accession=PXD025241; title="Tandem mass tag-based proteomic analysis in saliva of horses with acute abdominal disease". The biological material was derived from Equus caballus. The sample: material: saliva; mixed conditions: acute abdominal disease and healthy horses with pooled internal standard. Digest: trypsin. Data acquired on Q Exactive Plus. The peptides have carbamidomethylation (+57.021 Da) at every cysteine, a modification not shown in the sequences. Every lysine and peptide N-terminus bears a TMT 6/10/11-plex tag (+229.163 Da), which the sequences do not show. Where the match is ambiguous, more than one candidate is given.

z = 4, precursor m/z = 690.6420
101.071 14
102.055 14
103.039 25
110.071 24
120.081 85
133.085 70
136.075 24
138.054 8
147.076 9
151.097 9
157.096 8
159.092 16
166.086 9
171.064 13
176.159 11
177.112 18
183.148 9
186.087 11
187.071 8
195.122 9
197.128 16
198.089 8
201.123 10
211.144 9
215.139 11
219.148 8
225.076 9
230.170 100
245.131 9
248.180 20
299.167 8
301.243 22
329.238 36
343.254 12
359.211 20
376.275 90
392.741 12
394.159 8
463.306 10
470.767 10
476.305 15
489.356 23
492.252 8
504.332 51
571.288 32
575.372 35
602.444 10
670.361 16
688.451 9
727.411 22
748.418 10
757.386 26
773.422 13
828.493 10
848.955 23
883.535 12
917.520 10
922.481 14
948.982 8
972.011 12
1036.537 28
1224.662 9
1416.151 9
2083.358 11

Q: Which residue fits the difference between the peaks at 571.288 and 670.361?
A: The difference is 99.073, which corresponds to valine (V), residue mass 99.068.

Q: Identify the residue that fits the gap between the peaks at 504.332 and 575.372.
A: Gap of 71.040 observed, consistent with residue mass 71.037 for alanine (A).

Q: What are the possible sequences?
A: EPDVSPELKNEFVEIAQK
Certainty: high

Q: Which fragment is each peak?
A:
| m/z | ion |
|---|---|
| 230.170 | intact tag |
| 376.275 | y1 |
| 120.081 | imm F |
| 504.332 | y2 |
| 575.372 | y3 |
| 571.288 | b3 |
| 1036.537 | b14^2 |
| 757.386 | b5 |
| 848.955 | b11^2 |
| 727.411 | b9^2 |
| 359.211 | b1 |
| 670.361 | b4 |
| 101.071 | imm Q |
| 102.055 | imm E |
| 922.481 | b12^2 |
| 972.011 | b13^2 |
| 748.418 | int KNEF |
| 688.451 | y4 |